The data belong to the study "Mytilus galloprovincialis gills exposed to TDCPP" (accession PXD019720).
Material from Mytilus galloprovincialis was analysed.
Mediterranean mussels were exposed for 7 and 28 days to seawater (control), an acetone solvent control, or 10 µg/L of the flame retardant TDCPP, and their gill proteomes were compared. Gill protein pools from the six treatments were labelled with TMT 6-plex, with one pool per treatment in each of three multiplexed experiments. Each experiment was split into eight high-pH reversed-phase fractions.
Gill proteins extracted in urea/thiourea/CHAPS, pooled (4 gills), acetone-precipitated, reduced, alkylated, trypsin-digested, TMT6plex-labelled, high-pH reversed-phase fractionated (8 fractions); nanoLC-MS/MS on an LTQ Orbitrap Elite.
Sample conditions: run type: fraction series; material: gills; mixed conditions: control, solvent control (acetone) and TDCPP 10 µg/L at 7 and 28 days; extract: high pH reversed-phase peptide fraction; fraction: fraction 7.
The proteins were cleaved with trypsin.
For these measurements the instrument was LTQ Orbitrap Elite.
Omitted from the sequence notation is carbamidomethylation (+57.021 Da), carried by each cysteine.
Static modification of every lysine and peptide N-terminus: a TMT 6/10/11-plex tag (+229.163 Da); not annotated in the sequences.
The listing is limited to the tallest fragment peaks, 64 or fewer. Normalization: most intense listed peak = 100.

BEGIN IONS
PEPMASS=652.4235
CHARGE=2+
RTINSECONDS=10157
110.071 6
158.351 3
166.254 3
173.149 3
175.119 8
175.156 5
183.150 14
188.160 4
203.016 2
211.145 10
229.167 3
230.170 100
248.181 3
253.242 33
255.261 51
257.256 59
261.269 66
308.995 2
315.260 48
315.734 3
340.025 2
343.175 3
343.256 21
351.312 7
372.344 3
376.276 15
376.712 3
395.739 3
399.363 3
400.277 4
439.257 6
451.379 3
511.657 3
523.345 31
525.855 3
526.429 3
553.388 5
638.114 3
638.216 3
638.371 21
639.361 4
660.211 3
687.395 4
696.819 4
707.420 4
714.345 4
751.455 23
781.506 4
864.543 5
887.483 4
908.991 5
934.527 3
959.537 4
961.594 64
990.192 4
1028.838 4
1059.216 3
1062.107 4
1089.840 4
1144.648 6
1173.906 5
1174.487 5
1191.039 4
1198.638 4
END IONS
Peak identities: [(230.17, "intact tag"), (315.26, "a_1"), (343.26, "b_1"), (376.28, "y_1"), (439.26, "internal-PIID"), (523.35, "y_2"), (553.39, "b_3"), (638.37, "y_3"), (751.46, "y_4"), (781.51, "b_5"), (864.54, "y_5"), (961.59, "y_6")]
Peptide matches:
#1 IPIIDFK (confidence 0.99)
Chemical formula: C58[13C]8H108N10[15N]2O14; Monoisotopic mass: 1302.8317 Da; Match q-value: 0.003; Organism: Mytilus galloprovincialis